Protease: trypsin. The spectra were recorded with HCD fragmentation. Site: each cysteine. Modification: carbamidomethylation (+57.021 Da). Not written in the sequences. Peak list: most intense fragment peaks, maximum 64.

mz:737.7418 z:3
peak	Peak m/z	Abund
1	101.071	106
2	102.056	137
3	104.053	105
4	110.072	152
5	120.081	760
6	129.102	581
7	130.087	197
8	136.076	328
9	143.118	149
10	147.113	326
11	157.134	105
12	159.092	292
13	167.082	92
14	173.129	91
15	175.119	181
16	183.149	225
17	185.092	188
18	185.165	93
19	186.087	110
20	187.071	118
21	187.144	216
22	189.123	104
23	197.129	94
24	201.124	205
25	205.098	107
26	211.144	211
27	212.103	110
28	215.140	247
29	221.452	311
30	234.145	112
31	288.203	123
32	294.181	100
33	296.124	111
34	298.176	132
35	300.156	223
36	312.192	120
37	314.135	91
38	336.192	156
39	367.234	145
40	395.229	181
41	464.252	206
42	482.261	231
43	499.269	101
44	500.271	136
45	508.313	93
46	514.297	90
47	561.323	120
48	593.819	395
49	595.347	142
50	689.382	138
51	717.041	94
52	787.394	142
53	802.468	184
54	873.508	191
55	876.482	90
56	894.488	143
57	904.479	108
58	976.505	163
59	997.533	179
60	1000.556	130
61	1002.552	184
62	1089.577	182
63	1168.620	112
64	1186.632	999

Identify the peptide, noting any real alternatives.
1) EGIISPLTTLPSEALQTEAIK 0.99

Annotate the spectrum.
101.071 immonium Q, 102.056 a1, 129.102 y1-18, 130.087 y1-17, 147.113 y1, 187.071 b2, 294.181 int. PLT-18, 296.124 int. PSE-18, 298.176 int. ISP, 300.156 b3, 312.192 int. PLT, 314.135 int. PSE, 336.192 y6-18^2, 395.229 b4-18, 482.261 b5-18, 500.271 b5, 561.323 y5, 593.819 y11^2, 689.382 y6, 802.468 y7, 873.508 y8, 894.488 b9-18, 1002.552 y9, 1089.577 y10, 1168.620 y11-18, 1186.632 y11

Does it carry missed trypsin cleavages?
No.

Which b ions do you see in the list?
b2, b3 and b5.

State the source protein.
Pleckstrin homology domain-containing family H member 2 (PLEKHH2, Q8IVE3), residues 958 to 978.

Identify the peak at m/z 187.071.
Peak m/z 187.071 -> b2: the first 2 residues (EG), charge 1+.